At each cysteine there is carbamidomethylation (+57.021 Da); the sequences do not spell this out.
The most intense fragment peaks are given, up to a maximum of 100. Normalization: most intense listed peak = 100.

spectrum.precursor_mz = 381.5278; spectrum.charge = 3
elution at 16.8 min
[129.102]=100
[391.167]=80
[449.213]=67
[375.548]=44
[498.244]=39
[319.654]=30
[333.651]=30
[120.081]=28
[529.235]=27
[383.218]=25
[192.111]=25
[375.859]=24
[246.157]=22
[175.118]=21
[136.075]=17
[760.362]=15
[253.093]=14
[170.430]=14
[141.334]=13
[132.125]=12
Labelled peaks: [(136.075, "immonium Y"), (175.118, "y_1"), (192.111, "y_3^2+"), (246.157, "y_2"), (253.093, "internal DH"), (375.859, "precursor-17^3+"), (383.218, "y_3"), (449.213, "b_3"), (498.244, "y_4"), (529.235, "b_4-17"), (760.362, "b_6")]
Peptide call: ERYPVDHAR (99%)
PTMs: none
Backbone bonds with an ion: 5 of 8
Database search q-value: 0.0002
Protein match: Ribosome quality control complex subunit NEMF (LOC100771080, A0A8C2MHG6)
Protein positions: 151-159
Taxon: Cricetulus griseus

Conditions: Organism of origin: Cricetulus griseus. The sample: strain: CHO-K1 (monoclonal antibody producing); material: cells; medium: SFM-II; treatment: temperature shift to 31 °C. The enzyme used for digestion was trypsin. Run on Orbitrap Eclipse, fragmented with HCD.